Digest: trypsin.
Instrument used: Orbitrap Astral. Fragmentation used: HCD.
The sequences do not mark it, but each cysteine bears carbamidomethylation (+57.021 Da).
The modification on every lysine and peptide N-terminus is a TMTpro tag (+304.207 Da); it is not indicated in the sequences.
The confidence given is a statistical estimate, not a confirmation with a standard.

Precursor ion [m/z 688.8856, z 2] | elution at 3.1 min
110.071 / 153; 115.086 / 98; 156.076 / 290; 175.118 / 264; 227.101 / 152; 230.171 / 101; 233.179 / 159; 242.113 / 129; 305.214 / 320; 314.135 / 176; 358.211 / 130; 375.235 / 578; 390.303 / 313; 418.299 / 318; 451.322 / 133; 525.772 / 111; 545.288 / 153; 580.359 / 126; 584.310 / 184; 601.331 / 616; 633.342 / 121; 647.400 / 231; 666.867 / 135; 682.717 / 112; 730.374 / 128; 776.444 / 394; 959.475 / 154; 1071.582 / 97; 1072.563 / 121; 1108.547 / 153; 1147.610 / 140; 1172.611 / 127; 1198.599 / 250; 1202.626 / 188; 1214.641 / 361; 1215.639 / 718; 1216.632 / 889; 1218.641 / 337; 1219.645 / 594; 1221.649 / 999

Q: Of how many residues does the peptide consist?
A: The peptide is 9 residues long.

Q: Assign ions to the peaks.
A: 175.118 = y1 +R, 375.235 = y3 +SI, 601.331 = y5 +PE, 730.374 = y6 +E, 959.475 = y8 +TQ, 418.299 = b1 +L, 647.400 = b3 +TQ, 776.444 = b4 +E, 358.211 = y3-NH3, 584.310 = y5-NH3, 1072.563 = b7-NH3, 390.303 = a1, 314.135 = PES internal, 305.214 = cleaved tag

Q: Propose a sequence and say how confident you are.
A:
* LTQEPESIR	0.99

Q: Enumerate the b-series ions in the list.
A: b1, b3 and b4.